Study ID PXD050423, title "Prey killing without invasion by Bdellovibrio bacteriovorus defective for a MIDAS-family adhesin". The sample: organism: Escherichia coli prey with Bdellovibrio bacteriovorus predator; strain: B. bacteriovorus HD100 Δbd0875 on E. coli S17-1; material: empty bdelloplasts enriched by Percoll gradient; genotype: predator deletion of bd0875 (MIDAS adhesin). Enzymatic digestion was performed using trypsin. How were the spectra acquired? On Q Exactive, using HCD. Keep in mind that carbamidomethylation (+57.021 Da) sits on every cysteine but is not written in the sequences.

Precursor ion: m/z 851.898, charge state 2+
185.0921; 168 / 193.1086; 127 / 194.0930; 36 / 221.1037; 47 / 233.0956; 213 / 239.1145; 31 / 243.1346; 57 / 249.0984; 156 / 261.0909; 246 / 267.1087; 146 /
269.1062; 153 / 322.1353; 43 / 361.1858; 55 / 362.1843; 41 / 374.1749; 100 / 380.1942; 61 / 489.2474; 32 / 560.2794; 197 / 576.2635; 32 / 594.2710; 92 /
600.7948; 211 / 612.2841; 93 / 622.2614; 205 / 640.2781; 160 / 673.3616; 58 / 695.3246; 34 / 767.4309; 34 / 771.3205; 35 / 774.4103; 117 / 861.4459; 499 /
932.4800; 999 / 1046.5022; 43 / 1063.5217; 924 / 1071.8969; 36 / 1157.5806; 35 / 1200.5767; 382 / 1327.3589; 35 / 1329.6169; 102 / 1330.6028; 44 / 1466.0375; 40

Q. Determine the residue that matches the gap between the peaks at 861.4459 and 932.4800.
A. The difference is 71.0341, which corresponds to alanine (A), residue mass 71.0371.

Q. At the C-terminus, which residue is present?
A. R, that is, arginine.

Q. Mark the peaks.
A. a_2 at 233.0956, internal EH-CO at 239.1145, internal LE at 243.1346, internal EH-H2O at 249.0984, b_2 at 261.0909, internal EH at 267.1087, internal HM at 269.1062, y_3 at 361.1858, internal LEH-H2O at 362.1843, b_3 at 374.1749, internal LEH at 380.1942, y_4 at 489.2474, y_5 at 560.2794, y_11++ at 600.7948, a_5 at 612.2841, b_5-H2O at 622.2614, b_5 at 640.2781, y_6 at 673.3616, b_6 at 771.3205, y_7 at 774.4103, y_8 at 861.4459, y_9 at 932.4800, y_10-NH3 at 1046.5022, y_10 at 1063.5217, y_11 at 1200.5767, y_12 at 1329.6169

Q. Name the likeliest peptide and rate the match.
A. EMLEHMASTLAQGER (0.99)

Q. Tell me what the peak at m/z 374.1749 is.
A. The identity of the m/z 374.1749 peak is b_3: the first 3 residues (EML), charge 1+.